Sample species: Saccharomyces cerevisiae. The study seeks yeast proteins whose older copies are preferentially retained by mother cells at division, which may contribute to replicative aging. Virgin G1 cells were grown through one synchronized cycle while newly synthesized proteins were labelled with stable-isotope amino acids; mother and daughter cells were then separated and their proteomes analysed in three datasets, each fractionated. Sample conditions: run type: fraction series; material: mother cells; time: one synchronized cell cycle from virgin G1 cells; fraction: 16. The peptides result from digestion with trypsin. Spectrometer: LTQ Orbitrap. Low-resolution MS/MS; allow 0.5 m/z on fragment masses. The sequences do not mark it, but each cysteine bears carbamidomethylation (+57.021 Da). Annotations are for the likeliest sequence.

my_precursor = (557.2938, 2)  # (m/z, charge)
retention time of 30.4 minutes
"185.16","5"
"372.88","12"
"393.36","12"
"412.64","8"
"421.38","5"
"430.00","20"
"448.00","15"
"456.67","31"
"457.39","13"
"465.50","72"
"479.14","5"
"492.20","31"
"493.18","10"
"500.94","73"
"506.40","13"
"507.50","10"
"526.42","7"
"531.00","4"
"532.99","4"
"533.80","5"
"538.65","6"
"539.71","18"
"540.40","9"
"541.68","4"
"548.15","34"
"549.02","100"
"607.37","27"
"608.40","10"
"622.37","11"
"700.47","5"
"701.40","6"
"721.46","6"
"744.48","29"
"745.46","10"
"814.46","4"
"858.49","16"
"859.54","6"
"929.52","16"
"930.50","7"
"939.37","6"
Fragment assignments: 185.16: b2; 372.88: y6(2+); 393.36: y3; 430.00: y7(2+); 465.50: y8(2+); 492.20: y4; 493.18: y4 iso1; 500.94: y9(2+); 548.15: parent-18(2+); 607.37: y5; 608.40: y5 iso1; 622.37: b6; 721.46: b7; 744.48: y6; 745.46: y6 iso1; 858.49: y7; 859.54: y7 iso1; 929.52: y8; 930.50: y8 iso1
Candidates, best first:
  IAANHDVFAR (prob. 99%)
Modifications: none
Molecular formula: C49H76N16O14
Precursor error: +0.3 ppm
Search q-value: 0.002
Protein match: E4 ubiquitin-protein ligase UFD2 (UFD2, P54860)
Measured neutral mass: 1112.573 Da
Residues whose order the peaks leave open: F8-R10